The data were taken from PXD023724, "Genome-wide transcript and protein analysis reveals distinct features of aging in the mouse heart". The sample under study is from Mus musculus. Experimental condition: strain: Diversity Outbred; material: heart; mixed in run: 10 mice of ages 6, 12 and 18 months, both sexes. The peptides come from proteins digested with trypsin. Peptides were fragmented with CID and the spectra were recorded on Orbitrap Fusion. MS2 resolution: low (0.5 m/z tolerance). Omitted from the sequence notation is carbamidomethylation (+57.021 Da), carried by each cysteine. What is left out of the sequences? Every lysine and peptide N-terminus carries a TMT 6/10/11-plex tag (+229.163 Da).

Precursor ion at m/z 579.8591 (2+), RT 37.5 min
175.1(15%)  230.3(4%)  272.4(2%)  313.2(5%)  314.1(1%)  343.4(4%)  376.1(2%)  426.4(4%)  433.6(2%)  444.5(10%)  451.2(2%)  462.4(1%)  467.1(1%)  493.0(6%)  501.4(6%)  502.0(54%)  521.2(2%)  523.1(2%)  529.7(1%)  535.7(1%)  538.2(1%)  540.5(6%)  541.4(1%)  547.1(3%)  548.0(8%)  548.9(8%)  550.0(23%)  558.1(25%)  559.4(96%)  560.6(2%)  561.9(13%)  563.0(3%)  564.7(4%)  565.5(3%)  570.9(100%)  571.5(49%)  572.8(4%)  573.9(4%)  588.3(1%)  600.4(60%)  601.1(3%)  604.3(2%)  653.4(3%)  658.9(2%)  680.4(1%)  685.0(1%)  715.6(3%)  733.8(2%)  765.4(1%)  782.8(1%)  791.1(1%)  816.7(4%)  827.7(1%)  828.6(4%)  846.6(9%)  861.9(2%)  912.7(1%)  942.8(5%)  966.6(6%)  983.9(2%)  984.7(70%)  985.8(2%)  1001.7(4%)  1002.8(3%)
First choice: LTDVGIRR - near certain
Chemical formula: C47[13C]4H92N15[15N]O14
Precursor error: -4.1 ppm
Intensity explained: 56%
Bond coverage: 5 of 7
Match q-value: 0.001
Source protein: Long-chain specific acyl-CoA dehydrogenase, mitochondrial (Acadl, P51174)
Residues whose order the peaks leave open: T2-D3, G5-I6
Fragment assignments:
  175.1 y1+
  501.4 y4+
  600.4 y5+
  816.7 y7+
  343.4 b1+
  559.4 b3+
  828.6 b6+
  984.7 b7+
  966.6 b7-H2O+
  444.5 y3+ or b2+
  570.9 p-H2O++
  985.8 b7+ M+1